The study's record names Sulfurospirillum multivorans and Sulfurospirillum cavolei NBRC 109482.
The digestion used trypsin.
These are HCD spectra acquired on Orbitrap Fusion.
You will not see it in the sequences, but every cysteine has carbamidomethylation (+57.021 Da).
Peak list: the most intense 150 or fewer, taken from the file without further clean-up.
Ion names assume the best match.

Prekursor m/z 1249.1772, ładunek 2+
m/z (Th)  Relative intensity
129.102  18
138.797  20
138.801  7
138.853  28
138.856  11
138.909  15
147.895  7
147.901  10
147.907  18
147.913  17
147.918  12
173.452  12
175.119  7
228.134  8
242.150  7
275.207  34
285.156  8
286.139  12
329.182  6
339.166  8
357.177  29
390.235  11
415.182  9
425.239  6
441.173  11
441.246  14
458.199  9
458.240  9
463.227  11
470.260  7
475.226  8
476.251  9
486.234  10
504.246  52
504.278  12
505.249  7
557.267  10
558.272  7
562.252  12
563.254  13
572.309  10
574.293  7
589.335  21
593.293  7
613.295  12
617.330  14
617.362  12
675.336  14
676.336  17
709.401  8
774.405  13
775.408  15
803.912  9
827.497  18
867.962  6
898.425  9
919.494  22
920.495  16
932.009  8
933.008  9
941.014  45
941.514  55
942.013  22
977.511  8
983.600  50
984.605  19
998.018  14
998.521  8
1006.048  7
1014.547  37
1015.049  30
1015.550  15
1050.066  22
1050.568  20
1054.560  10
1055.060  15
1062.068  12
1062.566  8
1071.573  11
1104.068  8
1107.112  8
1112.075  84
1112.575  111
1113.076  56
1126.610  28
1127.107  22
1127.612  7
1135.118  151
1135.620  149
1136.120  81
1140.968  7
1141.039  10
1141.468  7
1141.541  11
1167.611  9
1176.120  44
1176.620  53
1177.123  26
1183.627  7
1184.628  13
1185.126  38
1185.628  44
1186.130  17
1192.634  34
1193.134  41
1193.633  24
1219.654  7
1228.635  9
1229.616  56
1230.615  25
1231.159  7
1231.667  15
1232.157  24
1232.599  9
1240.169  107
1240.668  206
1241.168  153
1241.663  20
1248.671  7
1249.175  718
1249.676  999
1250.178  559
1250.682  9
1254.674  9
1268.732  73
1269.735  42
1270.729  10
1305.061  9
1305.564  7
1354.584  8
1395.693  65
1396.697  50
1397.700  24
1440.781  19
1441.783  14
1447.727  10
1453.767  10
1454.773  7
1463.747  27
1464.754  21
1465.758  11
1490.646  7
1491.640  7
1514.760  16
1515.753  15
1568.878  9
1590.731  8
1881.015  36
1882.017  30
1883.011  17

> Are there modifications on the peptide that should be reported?
Yes, list deamidation on N2.

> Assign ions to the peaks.
mz,ion
275.207,y(2) +KK
390.235,y(3) +D
504.278,y(4) +N
617.362,y(5) +L
827.497,y(7) +PI
983.600,y(8) +R
1268.732,y(11) +GLD
1440.781,y(13) +GD
1568.878,y(14) +K
1014.547,y(18)++
1050.066,y(19)++ +A
1135.118,y(21)++ +GL
1192.634,y(22)++ +N[Deamidated]
286.139,b(3) +IN[Deamidated]G
470.260,b(5) +LA
617.330,b(6) +F
1229.616,b(12)
1514.760,b(15) +GLD
1054.560,b(20)++
1112.075,b(21)++ +D
1176.120,b(22)++ +K
129.102,y(1)-H2O
1126.610,y(21)-NH3++
1183.627,y(22)-H2O++
1167.611,b(22)-NH3++
589.335,a(6)
1240.169,precursor-H2O++
1240.668,precursor-NH3++
1249.175,precursor++
228.134,LN internal
242.150,GLA internal
357.177,N[Deamidated]GLA internal
441.246,PTNK internal
613.295,PTNKGD internal
984.605,y(8) isotope
1015.049,y(18)++ isotope
1015.550,y(18)++ 2nd isotope
1050.568,y(19)++ isotope
1055.060,b(20)++ isotope
1112.575,b(21)++ isotope
1113.076,b(21)++ 2nd isotope
1127.107,y(21)-NH3++ isotope
1127.612,y(21)-NH3++ 2nd isotope
1135.620,y(21)++ isotope
1136.120,y(21)++ 2nd isotope
1176.620,b(22)++ isotope
1177.123,b(22)++ 2nd isotope
1193.134,y(22)++ isotope
1193.633,y(22)++ 2nd isotope
1230.615,b(12) isotope
1241.168,precursor-NH3++ isotope
1241.663,precursor-NH3++ 2nd isotope
1249.676,precursor++ isotope
1250.178,precursor++ 2nd isotope
1250.682,precursor++ 3rd isotope
1269.735,y(11) isotope
1270.729,y(11) 2nd isotope
1441.783,y(13) isotope
1515.753,b(15) isotope

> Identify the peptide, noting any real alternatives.
IN[Deamidated]GLAFPTNKGDGLDRPILNDKK, 98%

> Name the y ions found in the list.
y2, y3, y4, y5, y7, y8, y11, y13, y14, y18, y19, y21 and y22.

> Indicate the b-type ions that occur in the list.
b3, b5, b6, b12, b15, b20, b21 and b22.

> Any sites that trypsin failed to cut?
Cleavage did not occur after K10 and K22; the total is 2.